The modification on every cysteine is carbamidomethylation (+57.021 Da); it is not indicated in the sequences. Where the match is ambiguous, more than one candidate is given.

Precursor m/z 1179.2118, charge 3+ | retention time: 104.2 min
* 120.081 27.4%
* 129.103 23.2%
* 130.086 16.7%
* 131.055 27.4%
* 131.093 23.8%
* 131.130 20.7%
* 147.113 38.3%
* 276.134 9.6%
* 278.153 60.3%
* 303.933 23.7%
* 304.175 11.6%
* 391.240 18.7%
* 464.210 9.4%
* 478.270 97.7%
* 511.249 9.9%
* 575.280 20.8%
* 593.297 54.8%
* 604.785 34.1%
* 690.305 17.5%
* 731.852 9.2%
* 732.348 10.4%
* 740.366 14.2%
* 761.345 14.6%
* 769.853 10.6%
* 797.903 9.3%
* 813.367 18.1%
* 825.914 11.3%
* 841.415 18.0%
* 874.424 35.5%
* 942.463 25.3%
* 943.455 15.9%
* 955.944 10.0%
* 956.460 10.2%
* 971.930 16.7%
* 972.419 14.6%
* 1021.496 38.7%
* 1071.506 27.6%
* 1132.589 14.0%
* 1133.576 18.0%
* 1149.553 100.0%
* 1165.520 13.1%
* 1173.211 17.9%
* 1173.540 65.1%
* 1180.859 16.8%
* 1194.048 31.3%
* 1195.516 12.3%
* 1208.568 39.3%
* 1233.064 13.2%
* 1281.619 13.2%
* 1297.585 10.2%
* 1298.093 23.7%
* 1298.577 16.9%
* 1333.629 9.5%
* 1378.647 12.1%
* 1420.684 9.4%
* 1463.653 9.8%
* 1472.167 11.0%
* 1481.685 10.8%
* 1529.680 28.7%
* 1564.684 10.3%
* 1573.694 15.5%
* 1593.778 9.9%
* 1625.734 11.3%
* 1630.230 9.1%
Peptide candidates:
1. FRCPEALFQPSFLGMESCGIHETTFN[Deamidated]SIMK, confident
Calculated monoisotopic mass: 3534.6080 Da; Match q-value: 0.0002; Observed mass: 3534.614 Da; Order taken from the database: F1-R2, P4-E5, P10-S11, F12-L13, M15-E16, C18-I20
Peak identities: [(120.081, "immonium F"), (129.103, "y1-H2O"), (130.086, "y1-NH3"), (147.113, "y1"), (276.134, "int FQ"), (278.153, "y2"), (304.175, "b2"), (391.240, "y3"), (464.210, "b3"), (478.270, "y4"), (511.249, "b8++"), (575.280, "b9++"), (593.297, "y5"), (604.785, "y10++"), (690.305, "b5"), (731.852, "b12-H2O++"), (732.348, "b12-NH3++"), (740.366, "y6"), (761.345, "b6"), (769.853, "y13++"), (813.367, "y14++"), (825.914, "b14++"), (841.415, "y7"), (874.424, "b7"), (942.463, "y8"), (955.944, "b16++"), (971.930, "y17++"), (1021.496, "b8"), (1071.506, "y9"), (1149.553, "b9"), (1173.211, "precursor-H2O+++"), (1173.540, "precursor-NH3+++"), (1194.048, "y21++"), (1208.568, "y10"), (1233.064, "b21++"), (1297.585, "b22++"), (1298.093, "b22++ 13C"), (1333.629, "b11"), (1472.167, "b25++"), (1529.680, "b26++"), (1564.684, "b27-NH3++"), (1593.778, "b13"), (1625.734, "y14")]

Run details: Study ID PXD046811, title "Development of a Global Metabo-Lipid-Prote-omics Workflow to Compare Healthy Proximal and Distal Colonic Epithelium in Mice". Derived from Mus musculus. Experimental condition: genotype: wild type; health: healthy. Protease used: trypsin. Instrument and fragmentation method: Q Exactive HF-X, HCD.